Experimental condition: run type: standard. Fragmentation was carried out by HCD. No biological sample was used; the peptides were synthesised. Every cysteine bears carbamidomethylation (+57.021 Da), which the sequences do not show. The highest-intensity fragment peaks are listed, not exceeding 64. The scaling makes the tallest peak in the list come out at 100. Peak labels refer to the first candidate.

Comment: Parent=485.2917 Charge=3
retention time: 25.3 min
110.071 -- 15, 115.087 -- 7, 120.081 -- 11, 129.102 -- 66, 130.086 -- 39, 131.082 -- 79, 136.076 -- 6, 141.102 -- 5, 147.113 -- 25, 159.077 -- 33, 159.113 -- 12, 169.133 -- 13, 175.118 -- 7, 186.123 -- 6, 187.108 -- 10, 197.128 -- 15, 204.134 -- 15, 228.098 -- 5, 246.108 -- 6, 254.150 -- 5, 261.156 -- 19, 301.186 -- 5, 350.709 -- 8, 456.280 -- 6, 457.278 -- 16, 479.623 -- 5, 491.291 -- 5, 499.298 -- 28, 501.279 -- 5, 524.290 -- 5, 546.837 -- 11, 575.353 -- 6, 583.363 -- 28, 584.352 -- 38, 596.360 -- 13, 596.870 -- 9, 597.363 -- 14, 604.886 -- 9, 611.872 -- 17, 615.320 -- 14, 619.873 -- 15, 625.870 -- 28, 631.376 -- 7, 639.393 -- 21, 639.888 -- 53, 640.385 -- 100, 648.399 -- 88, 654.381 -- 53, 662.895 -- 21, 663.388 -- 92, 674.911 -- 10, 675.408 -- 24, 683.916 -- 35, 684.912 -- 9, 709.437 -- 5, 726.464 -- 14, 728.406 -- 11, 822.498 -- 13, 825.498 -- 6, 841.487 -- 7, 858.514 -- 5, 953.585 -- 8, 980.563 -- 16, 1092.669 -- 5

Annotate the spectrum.
147.113 y1; 204.134 y2; 261.156 y3; 131.082 y3^2; 457.278 y5; 726.464 y7; 953.585 y9; 604.886 y11^2; 648.399 y12^2; 683.916 y13^2; 456.280 y13^3; 159.077 b2; 246.108 b3; 501.279 b5; 615.320 b6; 728.406 b7; 841.487 b8; 499.298 b9^2; 597.363 b11^2; 625.870 b12^2; 654.381 b13^2; 129.102 y1-18; 130.086 y1-17; 186.123 y2-18; 187.108 y2-17; 709.437 y7-17; 1092.669 y10-17; 546.837 y10-17^2; 639.393 y12-18^2; 639.888 y12-17^2; 674.911 y13-18^2; 675.408 y13-17^2; 228.098 b3-18; 980.563 b9-17; 169.133 int. PV-28; 197.128 int. PV; 254.150 int. PVG

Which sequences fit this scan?
1. SASVRNILRPVGGK | 99%